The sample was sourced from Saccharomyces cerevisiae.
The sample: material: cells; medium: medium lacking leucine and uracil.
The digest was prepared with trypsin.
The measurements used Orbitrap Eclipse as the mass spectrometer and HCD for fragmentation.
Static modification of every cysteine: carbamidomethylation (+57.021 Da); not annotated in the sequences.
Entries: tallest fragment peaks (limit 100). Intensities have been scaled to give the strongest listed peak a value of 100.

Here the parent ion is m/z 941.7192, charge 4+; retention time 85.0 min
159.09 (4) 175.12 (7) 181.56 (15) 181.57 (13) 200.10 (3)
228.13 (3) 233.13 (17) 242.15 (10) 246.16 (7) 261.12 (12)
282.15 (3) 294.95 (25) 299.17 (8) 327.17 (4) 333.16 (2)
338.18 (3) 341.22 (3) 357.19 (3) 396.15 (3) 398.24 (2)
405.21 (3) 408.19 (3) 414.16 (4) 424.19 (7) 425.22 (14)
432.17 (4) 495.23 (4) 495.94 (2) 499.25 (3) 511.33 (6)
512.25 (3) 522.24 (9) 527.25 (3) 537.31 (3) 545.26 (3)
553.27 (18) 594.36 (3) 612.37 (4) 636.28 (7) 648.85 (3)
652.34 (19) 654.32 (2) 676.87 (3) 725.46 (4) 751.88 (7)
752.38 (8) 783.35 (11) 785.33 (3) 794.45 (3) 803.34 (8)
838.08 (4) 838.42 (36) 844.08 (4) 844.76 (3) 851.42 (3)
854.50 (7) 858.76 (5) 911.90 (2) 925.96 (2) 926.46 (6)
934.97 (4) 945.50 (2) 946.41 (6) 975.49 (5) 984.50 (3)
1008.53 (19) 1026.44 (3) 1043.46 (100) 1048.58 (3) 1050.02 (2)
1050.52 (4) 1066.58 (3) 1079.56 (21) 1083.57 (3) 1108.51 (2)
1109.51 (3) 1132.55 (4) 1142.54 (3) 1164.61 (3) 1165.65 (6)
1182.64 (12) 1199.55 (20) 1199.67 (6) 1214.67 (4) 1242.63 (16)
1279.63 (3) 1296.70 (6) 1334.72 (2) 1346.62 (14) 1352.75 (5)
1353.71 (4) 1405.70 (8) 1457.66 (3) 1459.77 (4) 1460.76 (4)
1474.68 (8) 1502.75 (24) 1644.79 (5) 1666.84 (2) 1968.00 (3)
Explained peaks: 159.09 imm. W, 175.12 y1, 338.18 y2, 405.21 internal YAK[+42.0106], 408.19 y3-NH3, 414.16 b5-H2O, 424.19 internal YPY, 425.22 y3, 432.17 b5, 495.23 internal TVMY, 527.25 b6-H2O, 545.26 b6, 553.27 y4, 652.34 y5, 751.88 y11++, 752.38 y11++ 13C, 785.33 b8-H2O, 803.34 b8, 838.42 y6, 925.96 b18-H2O++, 934.97 b18++, 975.49 b19-H2O++, 984.50 b19++, 1008.53 y7, 1050.02 b20++, 1050.52 b20++ 13C, 1079.56 y8, 1242.63 y9, 1353.71 b13, 1405.70 y10, 1502.75 y11, 1666.84 y27++, 1968.00 b19
Top candidate: AGSSELEEPIAIRPTSETVMYPYYAK[+42.0106]WVQSYR, probability 0.99
Modified residues: acetylation on K26 | Elemental formula: C171H255N41O53S | Monoisotopic mass: 3762.8240 Da | Matched intensity: 37% | Bonds covered: 18 of 31 | From protein: Putative proline--tRNA ligase YHR020W (YHR020W, P38708) | Location: 278-309 | Protein's organism: Saccharomyces cerevisiae